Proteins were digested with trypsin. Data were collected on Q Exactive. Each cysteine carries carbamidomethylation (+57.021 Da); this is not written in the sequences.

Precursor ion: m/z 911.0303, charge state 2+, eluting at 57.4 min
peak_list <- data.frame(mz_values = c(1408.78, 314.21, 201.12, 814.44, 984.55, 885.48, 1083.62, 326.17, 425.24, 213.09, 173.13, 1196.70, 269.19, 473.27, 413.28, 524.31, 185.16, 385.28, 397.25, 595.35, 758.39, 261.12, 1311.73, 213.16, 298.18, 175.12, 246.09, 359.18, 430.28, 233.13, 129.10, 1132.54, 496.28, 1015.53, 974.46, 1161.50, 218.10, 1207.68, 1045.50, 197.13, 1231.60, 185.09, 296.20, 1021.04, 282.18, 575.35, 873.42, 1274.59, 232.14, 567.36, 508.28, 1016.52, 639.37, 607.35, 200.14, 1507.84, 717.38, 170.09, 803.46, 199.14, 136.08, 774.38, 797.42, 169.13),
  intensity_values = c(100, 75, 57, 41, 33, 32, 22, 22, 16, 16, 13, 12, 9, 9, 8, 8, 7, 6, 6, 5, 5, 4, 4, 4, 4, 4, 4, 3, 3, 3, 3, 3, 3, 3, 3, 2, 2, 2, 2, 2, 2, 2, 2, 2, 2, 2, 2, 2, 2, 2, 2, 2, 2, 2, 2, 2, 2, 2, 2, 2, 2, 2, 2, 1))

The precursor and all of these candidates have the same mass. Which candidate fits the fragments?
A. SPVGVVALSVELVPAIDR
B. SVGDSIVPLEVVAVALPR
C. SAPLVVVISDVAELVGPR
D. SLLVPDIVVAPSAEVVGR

Option D. b and y ions that find a matching peak: 2 for A, 1 for B, 2 for C and 14 for D.

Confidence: 99%
Assigned peaks:
1408.78: y14+
314.21: b3+
201.12: b2+
814.44: y8+
984.55: y10+
885.48: y9+
1083.62: y11+
326.17: PDI internal
425.24: LVPD internal
213.09: PD internal
173.13: a2+
1196.70: y12+
413.28: b4+
524.31: PDIVV internal
185.16: LV-CO internal
385.28: a4+
595.35: PDIVVA internal
1311.73: y13+
213.16: LV internal
175.12: y1+
430.28: y4+
197.13: VP internal
185.09: PS internal
296.20: b3-H2O+
232.14: y2+
607.35: b6-H2O+
1507.84: y15+
199.14: VV internal
797.42: y8-NH3+
169.13: VP-CO internal